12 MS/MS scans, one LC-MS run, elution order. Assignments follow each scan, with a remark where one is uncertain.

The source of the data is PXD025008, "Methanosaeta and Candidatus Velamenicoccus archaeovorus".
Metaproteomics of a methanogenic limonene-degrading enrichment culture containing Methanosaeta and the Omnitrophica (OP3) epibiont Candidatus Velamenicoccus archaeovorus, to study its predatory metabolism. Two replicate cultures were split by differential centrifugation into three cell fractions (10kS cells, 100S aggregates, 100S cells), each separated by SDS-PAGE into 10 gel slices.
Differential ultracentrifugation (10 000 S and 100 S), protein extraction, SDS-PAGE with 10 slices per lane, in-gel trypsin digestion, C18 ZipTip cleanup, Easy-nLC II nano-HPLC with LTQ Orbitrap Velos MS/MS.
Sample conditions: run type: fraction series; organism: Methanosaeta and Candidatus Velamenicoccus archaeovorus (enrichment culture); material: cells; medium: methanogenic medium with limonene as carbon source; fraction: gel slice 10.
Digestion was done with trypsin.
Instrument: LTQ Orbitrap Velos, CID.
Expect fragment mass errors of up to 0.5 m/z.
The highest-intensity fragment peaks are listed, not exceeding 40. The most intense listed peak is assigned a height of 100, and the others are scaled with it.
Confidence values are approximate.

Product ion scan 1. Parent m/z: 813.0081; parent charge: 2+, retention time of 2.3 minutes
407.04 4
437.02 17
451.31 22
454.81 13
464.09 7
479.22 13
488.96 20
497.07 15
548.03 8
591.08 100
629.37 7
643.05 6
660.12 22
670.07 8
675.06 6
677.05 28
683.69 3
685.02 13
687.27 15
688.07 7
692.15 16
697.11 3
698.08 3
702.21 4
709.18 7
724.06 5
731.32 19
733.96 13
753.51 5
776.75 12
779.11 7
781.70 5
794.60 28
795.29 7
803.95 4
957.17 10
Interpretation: unassigned
Neutral mass: 1624.002 Da

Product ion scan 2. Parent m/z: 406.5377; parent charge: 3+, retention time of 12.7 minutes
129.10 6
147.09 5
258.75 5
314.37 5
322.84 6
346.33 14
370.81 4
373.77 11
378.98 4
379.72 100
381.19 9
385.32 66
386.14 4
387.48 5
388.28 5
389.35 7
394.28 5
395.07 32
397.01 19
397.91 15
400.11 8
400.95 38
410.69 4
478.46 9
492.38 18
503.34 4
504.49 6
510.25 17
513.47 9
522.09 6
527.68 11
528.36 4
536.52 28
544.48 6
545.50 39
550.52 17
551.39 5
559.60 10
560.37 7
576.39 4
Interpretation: KREFM[Oxidation]EYAK
How sure: tentative
Neutral mass: 1216.591 Da
Fragment assignments: 129.10 = y(1)-H2O, 147.09 = y(1), 381.19 = y(3), 400.95 = precursor-H2O+++, 510.25 = y(4), 536.52 = b(8)++ or y(8)-H2O++, 545.50 = y(8)++

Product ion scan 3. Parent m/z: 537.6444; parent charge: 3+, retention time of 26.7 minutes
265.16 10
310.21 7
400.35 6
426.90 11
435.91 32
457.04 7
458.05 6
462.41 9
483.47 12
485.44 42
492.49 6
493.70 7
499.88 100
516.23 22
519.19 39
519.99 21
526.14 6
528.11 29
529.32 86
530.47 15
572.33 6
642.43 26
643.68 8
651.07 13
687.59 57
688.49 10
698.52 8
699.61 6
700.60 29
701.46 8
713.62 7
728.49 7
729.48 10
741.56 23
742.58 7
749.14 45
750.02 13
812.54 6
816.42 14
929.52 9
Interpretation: not identified
Neutral mass: 1609.911 Da

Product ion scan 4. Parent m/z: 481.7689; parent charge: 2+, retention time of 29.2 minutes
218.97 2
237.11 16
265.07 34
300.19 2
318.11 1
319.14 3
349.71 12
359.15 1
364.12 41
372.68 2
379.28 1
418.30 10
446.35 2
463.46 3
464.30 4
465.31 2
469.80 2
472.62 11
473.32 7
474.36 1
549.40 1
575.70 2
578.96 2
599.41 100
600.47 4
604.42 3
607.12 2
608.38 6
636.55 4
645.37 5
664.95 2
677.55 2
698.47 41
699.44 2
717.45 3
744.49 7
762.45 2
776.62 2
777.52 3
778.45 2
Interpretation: no reliable match
Neutral mass: 961.523 Da

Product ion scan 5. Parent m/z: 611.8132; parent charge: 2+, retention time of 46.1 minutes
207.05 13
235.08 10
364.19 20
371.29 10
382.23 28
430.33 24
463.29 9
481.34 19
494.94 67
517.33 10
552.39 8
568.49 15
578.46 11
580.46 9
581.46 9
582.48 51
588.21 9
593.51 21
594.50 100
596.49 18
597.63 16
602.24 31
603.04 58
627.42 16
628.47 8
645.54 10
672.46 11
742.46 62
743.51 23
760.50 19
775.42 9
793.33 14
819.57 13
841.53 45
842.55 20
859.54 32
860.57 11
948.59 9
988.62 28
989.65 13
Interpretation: no reliable match
Neutral mass: 1221.612 Da

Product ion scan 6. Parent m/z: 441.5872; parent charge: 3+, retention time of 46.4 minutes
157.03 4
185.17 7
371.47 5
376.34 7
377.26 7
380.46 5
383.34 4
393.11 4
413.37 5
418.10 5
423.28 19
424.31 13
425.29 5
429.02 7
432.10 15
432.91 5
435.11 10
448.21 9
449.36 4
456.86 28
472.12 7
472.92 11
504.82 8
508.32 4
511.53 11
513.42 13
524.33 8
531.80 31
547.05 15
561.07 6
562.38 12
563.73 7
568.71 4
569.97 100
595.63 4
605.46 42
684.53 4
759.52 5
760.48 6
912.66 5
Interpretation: IALIPDHFTPAK
How sure: good
Modified residues: none
Theoretical neutral mass: 1321.7394 Da
Bonds covered: 6 of 11
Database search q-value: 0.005
Neutral mass: 1321.740 Da
Residues the ladder does not order: D6-H7, F8-K12
Fragment assignments: 185.17 = b(2), 383.34 = a(4), 448.21 = y(8)-NH3++ or y(8)-H2O++, 456.86 = y(8)++, 508.32 = b(5), 513.42 = y(9)++, 569.97 = y(10)++, 605.46 = y(11)++, 760.48 = b(7), 912.66 = y(8)

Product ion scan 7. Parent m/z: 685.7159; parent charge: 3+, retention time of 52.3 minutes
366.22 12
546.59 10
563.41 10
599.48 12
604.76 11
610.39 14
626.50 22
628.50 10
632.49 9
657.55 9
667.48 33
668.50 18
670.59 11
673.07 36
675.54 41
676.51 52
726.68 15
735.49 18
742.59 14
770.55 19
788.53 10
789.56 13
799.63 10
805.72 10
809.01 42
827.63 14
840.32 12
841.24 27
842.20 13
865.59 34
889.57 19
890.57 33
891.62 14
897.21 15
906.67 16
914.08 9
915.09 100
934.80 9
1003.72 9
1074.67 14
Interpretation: IIVLFNSASGPGRDPGLVSR
How sure: good
Modified residues: none
Theoretical neutral mass: 2054.1273 Da
Bonds covered: 6 of 19
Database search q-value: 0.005
Neutral mass: 2054.126 Da
Residues the ladder does not order: N6-A8, S9-D14, P15-R20
Fragment assignments: 599.48 = y(12)++, 610.39 = y(6)-H2O or y(18)+++, 628.50 = y(6), 735.49 = y(15)++, 809.01 = y(16)++, 865.59 = y(17)++, 915.09 = y(18)++

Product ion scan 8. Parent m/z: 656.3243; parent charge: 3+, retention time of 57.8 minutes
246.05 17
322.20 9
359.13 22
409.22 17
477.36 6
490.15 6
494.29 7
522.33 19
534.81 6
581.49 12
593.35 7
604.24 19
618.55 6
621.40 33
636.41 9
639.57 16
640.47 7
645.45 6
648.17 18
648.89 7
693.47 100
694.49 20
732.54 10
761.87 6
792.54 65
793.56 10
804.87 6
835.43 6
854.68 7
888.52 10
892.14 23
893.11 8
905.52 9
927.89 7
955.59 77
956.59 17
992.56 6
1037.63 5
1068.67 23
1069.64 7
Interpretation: unknown
Neutral mass: 1965.951 Da

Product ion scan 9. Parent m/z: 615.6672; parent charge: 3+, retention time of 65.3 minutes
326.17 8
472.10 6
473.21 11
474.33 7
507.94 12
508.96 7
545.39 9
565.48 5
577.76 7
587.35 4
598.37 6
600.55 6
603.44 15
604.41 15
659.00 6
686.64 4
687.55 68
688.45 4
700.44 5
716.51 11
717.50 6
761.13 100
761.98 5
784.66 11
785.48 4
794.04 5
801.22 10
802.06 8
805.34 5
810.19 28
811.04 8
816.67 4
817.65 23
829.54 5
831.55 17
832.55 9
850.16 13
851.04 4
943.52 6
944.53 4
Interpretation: KEDTELLNTLNEGLKK
How sure: fair
Neutral mass: 1843.980 Da
Fragment assignments: 565.48 = y(10)++, 603.44 = b(5), 686.64 = y(12)++, 716.51 = b(6), 717.50 = b(6) iso1, 784.66 = y(7)-NH3, 785.48 = y(7)-NH3 iso1, 829.54 = b(7), 850.16 = b(15)++ or y(15)-H2O++, 943.52 = b(8), 944.53 = b(8) iso1

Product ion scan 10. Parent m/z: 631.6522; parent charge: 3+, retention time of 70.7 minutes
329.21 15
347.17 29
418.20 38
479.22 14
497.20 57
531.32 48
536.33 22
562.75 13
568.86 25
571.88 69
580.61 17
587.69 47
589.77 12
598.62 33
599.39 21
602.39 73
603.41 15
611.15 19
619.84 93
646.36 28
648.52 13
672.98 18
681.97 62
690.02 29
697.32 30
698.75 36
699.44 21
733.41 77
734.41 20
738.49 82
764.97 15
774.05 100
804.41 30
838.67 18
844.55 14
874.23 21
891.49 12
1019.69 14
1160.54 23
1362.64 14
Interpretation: none found
Neutral mass: 1891.935 Da

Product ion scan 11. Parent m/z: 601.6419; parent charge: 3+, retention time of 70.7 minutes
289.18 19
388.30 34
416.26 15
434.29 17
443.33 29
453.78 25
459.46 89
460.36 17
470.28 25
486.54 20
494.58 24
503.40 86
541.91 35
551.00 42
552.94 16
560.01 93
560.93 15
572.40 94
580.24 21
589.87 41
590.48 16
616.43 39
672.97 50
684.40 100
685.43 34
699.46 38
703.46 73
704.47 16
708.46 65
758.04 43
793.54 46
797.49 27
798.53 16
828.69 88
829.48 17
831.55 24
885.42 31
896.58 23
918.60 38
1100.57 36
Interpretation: unassigned
Neutral mass: 1801.904 Da

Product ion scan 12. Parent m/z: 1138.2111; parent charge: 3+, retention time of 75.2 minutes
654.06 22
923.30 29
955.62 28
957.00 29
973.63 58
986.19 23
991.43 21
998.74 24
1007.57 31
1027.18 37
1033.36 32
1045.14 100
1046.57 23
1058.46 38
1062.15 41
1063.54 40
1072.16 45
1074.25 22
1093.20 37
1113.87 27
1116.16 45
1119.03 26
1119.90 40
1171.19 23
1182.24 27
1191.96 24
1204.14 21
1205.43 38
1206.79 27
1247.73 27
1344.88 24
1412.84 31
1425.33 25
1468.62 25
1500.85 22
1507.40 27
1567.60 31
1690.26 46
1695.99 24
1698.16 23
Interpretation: no confident match
Neutral mass: 3411.611 Da